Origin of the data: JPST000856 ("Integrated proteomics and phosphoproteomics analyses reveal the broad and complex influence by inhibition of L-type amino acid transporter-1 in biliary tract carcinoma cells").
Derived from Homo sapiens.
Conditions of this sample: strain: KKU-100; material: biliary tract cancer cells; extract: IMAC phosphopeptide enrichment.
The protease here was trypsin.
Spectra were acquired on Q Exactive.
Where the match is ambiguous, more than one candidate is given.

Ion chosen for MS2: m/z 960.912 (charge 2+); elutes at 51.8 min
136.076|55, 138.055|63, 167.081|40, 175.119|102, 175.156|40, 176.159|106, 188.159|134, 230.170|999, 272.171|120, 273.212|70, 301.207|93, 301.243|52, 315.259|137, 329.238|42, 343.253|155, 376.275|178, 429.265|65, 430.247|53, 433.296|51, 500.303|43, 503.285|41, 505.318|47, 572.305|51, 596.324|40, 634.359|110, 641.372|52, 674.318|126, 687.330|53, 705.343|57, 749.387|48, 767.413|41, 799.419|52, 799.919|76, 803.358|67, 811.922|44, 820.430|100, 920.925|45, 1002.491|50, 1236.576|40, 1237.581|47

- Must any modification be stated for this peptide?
  Yes, the peptide carries a TMT 6/10/11-plex tag on the N-terminus, carbamidomethylation on C2, phosphorylation on S3 and a TMT 6/10/11-plex tag on K11.

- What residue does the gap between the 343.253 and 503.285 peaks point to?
  The observed gap, 160.032, agrees with the residue mass of cysteine (C) with carbamidomethylation, 160.031.

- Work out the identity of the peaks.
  [(376.275, "y(1)"), (505.318, "y(2)"), (634.359, "y(3)"), (749.387, "y(4)"), (343.253, "b(1)"), (503.285, "b(2)"), (572.305, "b(3)-H3PO4"), (687.330, "b(4)-H3PO4"), (315.259, "a(1)"), (230.170, "intact tag")]

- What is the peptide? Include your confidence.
  (tmt)-IC(cam)S(ph)DEEEDEEK(tmt), probability 0.99

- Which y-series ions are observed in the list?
  y1, y2, y3 and y4.

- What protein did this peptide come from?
  Ubinuclein-1 (UBN1, Q9NPG3), residues 491 to 501.

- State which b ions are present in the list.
  b1 and b2.